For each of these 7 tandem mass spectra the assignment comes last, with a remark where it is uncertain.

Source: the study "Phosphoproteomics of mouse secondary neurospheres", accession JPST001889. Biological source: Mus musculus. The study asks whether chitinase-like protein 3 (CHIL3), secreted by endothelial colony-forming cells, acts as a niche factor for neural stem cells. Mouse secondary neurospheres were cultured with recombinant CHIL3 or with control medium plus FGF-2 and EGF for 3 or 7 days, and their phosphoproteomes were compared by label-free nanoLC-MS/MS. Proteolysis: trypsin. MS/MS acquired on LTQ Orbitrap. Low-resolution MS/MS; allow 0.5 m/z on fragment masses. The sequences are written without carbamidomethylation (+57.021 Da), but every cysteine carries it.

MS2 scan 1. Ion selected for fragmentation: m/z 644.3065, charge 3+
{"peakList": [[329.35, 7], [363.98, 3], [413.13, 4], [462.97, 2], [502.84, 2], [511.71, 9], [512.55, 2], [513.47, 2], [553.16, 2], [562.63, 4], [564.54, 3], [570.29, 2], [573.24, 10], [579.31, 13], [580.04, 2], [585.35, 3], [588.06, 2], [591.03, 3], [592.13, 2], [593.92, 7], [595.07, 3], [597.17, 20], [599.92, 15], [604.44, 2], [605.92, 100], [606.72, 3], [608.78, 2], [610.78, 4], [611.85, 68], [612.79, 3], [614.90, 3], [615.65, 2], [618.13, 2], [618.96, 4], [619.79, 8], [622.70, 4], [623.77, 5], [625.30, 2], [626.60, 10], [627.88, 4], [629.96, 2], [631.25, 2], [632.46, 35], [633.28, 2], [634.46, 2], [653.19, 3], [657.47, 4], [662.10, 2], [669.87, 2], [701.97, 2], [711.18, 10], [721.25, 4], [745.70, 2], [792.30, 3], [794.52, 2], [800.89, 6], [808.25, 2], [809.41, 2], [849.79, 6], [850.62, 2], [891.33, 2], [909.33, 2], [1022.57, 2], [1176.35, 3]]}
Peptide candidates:
* SKQS[Phospho]PISTPTS[Phospho]PGSLRK (confidence 85%)
* SKQS[Phospho]PISTPT[Phospho]SPGSLRK (confidence 10%)
The site of the modification is ambiguous.
Chemical formula: C75H133N23O32P2 | Backbone bonds with an ion: 5 of 16 | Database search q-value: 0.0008 | Source protein: Neuronal migration protein doublecortin (Dcx, O88809) | Protein positions: 329-345 | Order not shown by the fragments: S1-Q3, P5-I6, S7-T8, P9-S11, P12-K17
Assigned peaks, taking the likeliest candidate: 605.92 y(11)²⁺, 611.85 p-H3PO4³⁺, 597.17 y(11)-H2O²⁺ or y(11)-NH3²⁺, 711.18 y(13)²⁺, 511.71 y(9)²⁺, 329.35 y(6)²⁺, 657.47 y(6), 721.25 b(6), 413.13 b(4)-H3PO4, 909.33 b(8), 794.52 y(14)²⁺

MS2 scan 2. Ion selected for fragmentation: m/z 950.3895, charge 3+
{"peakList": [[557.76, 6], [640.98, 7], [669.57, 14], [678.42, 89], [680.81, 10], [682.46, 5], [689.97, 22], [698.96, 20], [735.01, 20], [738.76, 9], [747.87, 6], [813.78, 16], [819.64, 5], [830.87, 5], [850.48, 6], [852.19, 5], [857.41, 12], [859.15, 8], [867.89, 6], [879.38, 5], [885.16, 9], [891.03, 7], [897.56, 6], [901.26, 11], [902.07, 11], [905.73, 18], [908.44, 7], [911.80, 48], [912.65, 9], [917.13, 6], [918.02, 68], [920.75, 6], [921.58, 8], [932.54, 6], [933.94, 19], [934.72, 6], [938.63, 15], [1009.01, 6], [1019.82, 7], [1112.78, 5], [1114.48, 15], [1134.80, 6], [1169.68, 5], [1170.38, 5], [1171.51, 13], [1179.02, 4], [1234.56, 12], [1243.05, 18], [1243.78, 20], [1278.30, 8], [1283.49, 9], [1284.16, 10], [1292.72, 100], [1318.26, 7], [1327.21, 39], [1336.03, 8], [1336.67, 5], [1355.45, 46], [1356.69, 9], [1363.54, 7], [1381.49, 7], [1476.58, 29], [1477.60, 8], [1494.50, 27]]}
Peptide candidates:
* SRTLSQS[Phospho]S[Phospho]ESGTLPSGPPGHTMEVSC (confidence 15%)
* SRT[Phospho]LS[Phospho]QSSESGTLPSGPPGHTMEVSC (confidence 15%)
* S[Phospho]RTLS[Phospho]QSSESGTLPSGPPGHTMEVSC (confidence 10%)
* SRTLS[Phospho]QS[Phospho]SESGTLPSGPPGHTMEVSC (confidence 10%)
The site of the modification is ambiguous.
Assigned peaks, taking the likeliest candidate: 1292.72 b(24)²⁺, 678.42 y(13)²⁺, 918.02 p-H3PO4³⁺, 1355.45 y(13), 1327.21 b(25)-H2O²⁺, 1476.58 b(13)-H2O, 1494.50 b(13), 735.01 y(14)²⁺, 698.96 b(13)-H3PO4²⁺, 1243.05 b(23)²⁺, 813.78 y(16)²⁺, 1114.48 y(10), 1171.51 y(11), 857.41 y(17)²⁺, 738.76 b(13)-H2O²⁺, 1283.49 b(12)-H3PO4 or b(24)-H2O²⁺, 1477.60 b(13)-H2O iso1, 1336.03 b(25)²⁺, 1363.54 b(12)-H2O, 557.76 y(10)²⁺, 867.89 b(17)-H3PO4²⁺, 819.64 b(16)-H3PO4²⁺, 830.87 b(15)-H2O²⁺

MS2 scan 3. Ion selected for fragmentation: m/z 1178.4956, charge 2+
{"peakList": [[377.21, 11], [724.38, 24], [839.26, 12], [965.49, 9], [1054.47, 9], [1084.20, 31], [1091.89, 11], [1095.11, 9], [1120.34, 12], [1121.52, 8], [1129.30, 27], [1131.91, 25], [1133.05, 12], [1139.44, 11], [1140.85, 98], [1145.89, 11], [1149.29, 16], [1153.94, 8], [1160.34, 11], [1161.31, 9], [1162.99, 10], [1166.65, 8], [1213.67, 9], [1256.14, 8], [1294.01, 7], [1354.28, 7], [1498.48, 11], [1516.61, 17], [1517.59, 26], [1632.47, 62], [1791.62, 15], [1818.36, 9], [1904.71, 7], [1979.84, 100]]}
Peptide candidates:
* NYVPSYDPSS[Phospho]PQTSQSWYLG (confidence 70%)
* NYVPSYDPS[Phospho]SPQTSQSWYLG (confidence 20%)
The site of the modification is ambiguous.
Assigned peaks, taking the likeliest candidate: 1979.84 y(17), 1632.47 y(14), 1517.59 y(13), 724.38 b(6), 1516.61 b(13), 839.26 b(7), 1498.48 b(13)-H2O, 377.21 b(3), 1166.65 y(10)

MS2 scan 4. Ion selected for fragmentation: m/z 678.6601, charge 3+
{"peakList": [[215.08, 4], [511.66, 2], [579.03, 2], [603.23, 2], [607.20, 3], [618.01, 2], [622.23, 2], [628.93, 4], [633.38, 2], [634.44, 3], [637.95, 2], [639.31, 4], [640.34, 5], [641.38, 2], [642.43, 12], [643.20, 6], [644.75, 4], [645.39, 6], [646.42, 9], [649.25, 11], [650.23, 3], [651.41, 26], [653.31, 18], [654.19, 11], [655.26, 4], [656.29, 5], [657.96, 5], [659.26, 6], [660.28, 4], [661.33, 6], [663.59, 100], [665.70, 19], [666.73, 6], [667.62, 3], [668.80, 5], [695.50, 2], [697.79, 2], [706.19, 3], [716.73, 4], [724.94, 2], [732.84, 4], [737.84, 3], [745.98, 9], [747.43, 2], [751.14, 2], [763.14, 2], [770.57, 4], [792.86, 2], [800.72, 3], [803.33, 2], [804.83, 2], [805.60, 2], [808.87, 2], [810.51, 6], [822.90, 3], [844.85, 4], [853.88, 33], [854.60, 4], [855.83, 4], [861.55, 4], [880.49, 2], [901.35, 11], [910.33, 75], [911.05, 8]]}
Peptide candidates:
* TLLSETSSQSSKS[Phospho]PSLSSK (confidence 40%)
* TLLSETSSQSSKSPS[Phospho]LSSK (confidence 15%)
* TLLSETSS[Phospho]QSSKSPSLSSK (confidence 10%)
* TLLSETSSQSS[Phospho]KSPSLSSK (confidence 10%)
The site of the modification is ambiguous.
Assigned peaks, taking the likeliest candidate: 910.33 y(17)²⁺, 853.88 y(16)²⁺, 901.35 b(17)²⁺ or y(17)-H2O²⁺, 745.98 y(14)²⁺, 645.39 b(6), 810.51 y(15)²⁺, 215.08 b(2), 695.50 y(13)²⁺

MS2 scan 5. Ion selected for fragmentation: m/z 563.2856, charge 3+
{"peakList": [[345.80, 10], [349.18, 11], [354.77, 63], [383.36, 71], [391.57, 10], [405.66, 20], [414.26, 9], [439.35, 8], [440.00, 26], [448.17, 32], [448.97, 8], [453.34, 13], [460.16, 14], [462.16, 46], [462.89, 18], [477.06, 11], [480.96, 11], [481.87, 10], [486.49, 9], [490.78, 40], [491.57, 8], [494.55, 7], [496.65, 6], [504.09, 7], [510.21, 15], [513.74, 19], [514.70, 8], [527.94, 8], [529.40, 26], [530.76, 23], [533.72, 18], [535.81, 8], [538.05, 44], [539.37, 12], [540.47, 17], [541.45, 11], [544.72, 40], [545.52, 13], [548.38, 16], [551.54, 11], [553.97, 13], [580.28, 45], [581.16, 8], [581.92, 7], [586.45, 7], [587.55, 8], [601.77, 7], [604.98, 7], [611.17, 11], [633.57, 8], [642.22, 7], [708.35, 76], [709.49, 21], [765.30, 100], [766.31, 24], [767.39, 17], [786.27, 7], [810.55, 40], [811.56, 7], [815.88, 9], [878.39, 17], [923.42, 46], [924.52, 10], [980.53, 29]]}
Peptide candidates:
* DKEGVAPLLGPAS[Phospho]PTR (confidence 70%)
* DKEGVAPLLGPASPT[Phospho]R (confidence 25%)
The site of the modification is ambiguous.
Source protein: Kinase (Itpkb, B2RXC2) | Protein positions: 235-250
Assigned peaks, taking the likeliest candidate: 765.30 y(7), 708.35 y(6), 383.36 y(7)²⁺, 354.77 y(6)²⁺, 923.42 b(9), 462.16 b(9)²⁺, 580.28 y(11)²⁺, 810.55 b(8), 490.78 b(10)²⁺, 544.72 y(10)²⁺, 980.53 b(10), 440.00 y(8)²⁺, 529.40 b(5), 766.31 y(7) iso1, 709.49 y(6) iso1, 405.66 b(8)²⁺, 878.39 y(8), 539.37 b(11)²⁺, 611.17 y(5), 349.18 b(7)²⁺, 924.52 b(9) iso1, 535.81 y(10)-H2O²⁺, 811.56 b(8) iso1, 496.65 y(9)²⁺

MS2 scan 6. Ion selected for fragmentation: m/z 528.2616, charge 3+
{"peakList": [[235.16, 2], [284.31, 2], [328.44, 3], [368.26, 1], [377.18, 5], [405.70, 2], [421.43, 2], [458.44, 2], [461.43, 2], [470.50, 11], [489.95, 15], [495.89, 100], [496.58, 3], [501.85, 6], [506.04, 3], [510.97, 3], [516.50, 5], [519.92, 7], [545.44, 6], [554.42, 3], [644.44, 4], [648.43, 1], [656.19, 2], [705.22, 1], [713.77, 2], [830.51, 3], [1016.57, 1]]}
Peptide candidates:
* RSRS[Phospho]GEGEVSGLLR (confidence 50%)
* RS[Phospho]RSGEGEVSGLLR (confidence 45%)
The site of the modification is ambiguous.
Source protein: Transcription intermediary factor 1-beta (Trim28, Q62318) | Protein positions: 470-483
Assigned peaks, taking the likeliest candidate: 495.89 p-H3PO4³⁺, 519.92 b(9)²⁺, 545.44 y(5), 377.18 b(6)²⁺, 644.44 y(6), 554.42 b(10)-H2O²⁺, 328.44 b(6)-H3PO4²⁺, 510.97 b(9)-H2O²⁺, 830.51 y(8), 421.43 b(8)-H3PO4²⁺, 656.19 b(13)-H3PO4²⁺, 1016.57 y(10)

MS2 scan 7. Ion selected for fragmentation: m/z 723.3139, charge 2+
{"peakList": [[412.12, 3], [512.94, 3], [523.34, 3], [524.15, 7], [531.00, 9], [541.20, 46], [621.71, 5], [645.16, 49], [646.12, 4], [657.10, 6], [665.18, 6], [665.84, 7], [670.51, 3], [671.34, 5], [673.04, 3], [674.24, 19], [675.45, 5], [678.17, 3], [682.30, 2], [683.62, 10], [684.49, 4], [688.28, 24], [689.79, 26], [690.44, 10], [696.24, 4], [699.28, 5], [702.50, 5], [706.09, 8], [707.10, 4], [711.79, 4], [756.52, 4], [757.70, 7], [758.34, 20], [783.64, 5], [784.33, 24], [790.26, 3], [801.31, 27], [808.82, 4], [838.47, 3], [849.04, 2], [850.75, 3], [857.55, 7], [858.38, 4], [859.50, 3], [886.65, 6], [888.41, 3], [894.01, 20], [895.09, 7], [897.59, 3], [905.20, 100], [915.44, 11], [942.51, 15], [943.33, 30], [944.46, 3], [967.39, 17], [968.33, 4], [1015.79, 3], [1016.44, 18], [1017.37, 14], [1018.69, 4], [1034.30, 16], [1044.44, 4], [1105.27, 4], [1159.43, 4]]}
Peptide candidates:
* LNLAEFLNEDTS[Phospho] (confidence 90%)
* LNLAEFLNEDT[Phospho]S (confidence 5%)
The site of the modification is ambiguous.
Chemical formula: C59H93N14O26P | Backbone bonds with an ion: 8 of 11 | Source protein: Non-SMC condensin I complex, subunit G (Ncapg, E9PWG6) | Protein positions: 993-1004 | Order not shown by the fragments: L1-L3, T11-S12
Assigned peaks, taking the likeliest candidate: 905.20 y(7), 645.16 y(5), 541.20 b(5), 801.31 b(7), 688.28 b(6), 784.33 b(7)-NH3, 758.34 y(6), 674.24 p-H3PO4²⁺, 1016.44 a(9), 1034.30 y(8), 915.44 b(8), 531.00 y(4), 524.15 b(5)-NH3, 671.34 b(6)-NH3, 1105.27 y(9), 1044.44 b(9), 646.12 y(5) iso1, 1159.43 b(10), 412.12 b(4)